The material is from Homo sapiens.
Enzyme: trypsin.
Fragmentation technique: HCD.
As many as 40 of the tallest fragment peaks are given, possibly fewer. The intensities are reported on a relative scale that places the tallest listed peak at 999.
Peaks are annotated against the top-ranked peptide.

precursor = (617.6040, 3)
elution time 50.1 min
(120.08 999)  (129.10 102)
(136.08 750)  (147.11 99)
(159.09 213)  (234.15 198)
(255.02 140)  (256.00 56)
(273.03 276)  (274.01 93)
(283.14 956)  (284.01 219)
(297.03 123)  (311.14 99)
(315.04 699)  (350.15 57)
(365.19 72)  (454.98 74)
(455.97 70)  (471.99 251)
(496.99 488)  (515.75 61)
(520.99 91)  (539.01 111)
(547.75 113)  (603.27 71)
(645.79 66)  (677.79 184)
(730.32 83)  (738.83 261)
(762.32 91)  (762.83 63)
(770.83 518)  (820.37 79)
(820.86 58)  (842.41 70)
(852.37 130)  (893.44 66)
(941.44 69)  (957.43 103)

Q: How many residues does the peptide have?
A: Its length is 15 residues.

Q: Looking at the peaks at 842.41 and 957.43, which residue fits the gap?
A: A difference of 115.02 is observed; it matches aspartate (D), residue mass 115.03.

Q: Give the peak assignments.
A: y1 +K (147.11); y2 +S (234.15); y8 (842.41); y9 +D (957.43); y10 2+ +H (547.75); y12 2+ +ME (677.79); y13 2+ +W (770.83); y14 2+ +Y (852.37); b2 +FY (311.14); y1-H2O (129.10); y9-CH4SO (893.44); y10-CH4SO 2+ (515.75); y11-H2O 2+ (603.27); y12-CH4SO 2+ (645.79); y13-CH4SO 2+ (738.83); y13-NH3 2+ (762.32); y14-CH4SO 2+ (820.37); a2 (283.14); internal YW (350.15); Imm-F (120.08); Imm-Y (136.08); Imm-W (159.09)

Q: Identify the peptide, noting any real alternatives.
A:
1. FYWMEHDGGSFLM[Oxidation]SK [90%]
2. FYWM[Oxidation]EHDGGSFLMSK [10%]
Localization is not certain.

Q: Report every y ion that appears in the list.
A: y1, y2, y8, y9, y10, y12, y13 and y14.